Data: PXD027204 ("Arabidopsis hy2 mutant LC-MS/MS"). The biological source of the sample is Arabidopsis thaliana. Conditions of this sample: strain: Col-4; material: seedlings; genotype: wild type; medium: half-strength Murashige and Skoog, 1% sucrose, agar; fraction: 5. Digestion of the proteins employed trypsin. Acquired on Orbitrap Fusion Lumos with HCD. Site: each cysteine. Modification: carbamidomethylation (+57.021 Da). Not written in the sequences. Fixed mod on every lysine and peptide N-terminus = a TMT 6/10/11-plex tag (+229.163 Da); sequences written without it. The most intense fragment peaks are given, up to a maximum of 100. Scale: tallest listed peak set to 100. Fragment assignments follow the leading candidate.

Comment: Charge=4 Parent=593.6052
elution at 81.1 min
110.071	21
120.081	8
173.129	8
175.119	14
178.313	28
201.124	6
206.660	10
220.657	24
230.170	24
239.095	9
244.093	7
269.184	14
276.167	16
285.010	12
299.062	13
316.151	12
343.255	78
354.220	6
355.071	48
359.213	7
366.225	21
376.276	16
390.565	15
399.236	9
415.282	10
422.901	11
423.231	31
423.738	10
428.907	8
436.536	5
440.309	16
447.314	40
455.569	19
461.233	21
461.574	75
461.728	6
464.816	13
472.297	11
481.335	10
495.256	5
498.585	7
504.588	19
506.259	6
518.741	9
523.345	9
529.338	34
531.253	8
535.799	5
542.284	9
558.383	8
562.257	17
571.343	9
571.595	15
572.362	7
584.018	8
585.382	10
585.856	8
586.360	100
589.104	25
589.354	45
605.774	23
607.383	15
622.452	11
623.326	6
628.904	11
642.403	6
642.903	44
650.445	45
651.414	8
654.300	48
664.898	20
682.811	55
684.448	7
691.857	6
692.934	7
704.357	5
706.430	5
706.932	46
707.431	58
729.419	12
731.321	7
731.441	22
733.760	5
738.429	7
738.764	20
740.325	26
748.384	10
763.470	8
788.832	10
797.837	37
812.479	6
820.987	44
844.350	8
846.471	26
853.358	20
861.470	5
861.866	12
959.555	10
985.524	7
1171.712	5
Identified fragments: 447.314: y_2, 731.441: y_4, 366.225: y_4^2, 846.471: y_5, 423.738: y_5^2, 959.555: y_6, 415.282: b_3^2, 464.816: b_4^2, 529.338: b_5^2, 1171.712: b_6, 586.360: b_6^2, 642.903: b_7^2, 706.932: b_8^2, 763.470: b_9^2, 820.987: b_10^2, 535.799: y_7-NH3^2, 812.479: b_10-NH3^2, 589.104: parent-H2O^4, 589.354: parent-NH3^4, 110.071: imm(H), 120.081: imm(F), 230.170: tag ion, 707.431: b_8^2 13C
Top candidate: KLEVENIQIDHFKA, 0.99
Mods: only the fixed ones; Formula: C100[13C]12H182N23[15N]3O29; Precursor error: +1.6 ppm; Matched intensity: 35%; Cleavages seen: 9 of 13; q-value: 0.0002; Observed mass: 2370.392 Da; Order taken from the database: K1-E3, H11-F12, K13-A14